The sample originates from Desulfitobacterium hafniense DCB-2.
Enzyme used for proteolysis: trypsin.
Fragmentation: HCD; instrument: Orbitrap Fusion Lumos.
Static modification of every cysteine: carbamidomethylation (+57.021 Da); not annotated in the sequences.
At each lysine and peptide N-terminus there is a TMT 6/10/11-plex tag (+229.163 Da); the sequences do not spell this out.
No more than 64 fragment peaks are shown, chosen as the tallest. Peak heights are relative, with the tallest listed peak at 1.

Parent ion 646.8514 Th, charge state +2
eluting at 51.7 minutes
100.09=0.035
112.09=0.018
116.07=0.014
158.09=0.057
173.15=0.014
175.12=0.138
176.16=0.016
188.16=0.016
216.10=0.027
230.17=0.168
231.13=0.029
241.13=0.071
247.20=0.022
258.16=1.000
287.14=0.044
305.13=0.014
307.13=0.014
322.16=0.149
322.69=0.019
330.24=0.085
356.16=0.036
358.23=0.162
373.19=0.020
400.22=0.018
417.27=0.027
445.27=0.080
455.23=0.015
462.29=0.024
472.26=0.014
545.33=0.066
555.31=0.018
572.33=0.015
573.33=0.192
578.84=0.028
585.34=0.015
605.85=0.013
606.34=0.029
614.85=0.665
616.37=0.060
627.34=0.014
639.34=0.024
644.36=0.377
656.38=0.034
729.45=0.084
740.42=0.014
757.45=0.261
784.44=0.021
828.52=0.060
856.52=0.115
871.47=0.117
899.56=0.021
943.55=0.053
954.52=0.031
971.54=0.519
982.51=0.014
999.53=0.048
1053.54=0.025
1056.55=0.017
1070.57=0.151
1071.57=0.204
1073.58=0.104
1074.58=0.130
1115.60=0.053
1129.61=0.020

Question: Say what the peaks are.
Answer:
* 175.12 = y1 +R
* 322.16 = y2 +M[+15.9949]
* 358.23 = b1 +Q
* 445.27 = b2 +S
* 573.33 = b3 +Q
* 644.36 = b4 +A
* 757.45 = b5 +I
* 856.52 = b6 +V
* 971.54 = b7 +D
* 158.09 = y1-NH3
* 258.16 = y2-CH4SO
* 305.13 = y2-NH3
* 373.19 = y3-CH4SO
* 472.26 = y4-CH4SO
* 585.34 = y5-CH4SO
* 656.38 = y6-CH4SO
* 784.44 = y7-CH4SO
* 871.47 = y8-CH4SO
* 555.31 = b3-H2O
* 627.34 = b4-NH3
* 740.42 = b5-NH3
* 954.52 = b7-NH3
* 330.24 = a1
* 417.27 = a2
* 545.33 = a3
* 616.37 = a4
* 729.45 = a5
* 828.52 = a6
* 943.55 = a7
* 614.85 = prec-CH4SO²⁺
* 287.14 = int(SQA)
* 400.22 = int(SQAI)
* 112.09 = imm(R-NH3)
* 230.17 = intact tag

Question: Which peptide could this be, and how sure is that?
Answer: QSQAIVDM[+15.9949]R
Confidence: 0.99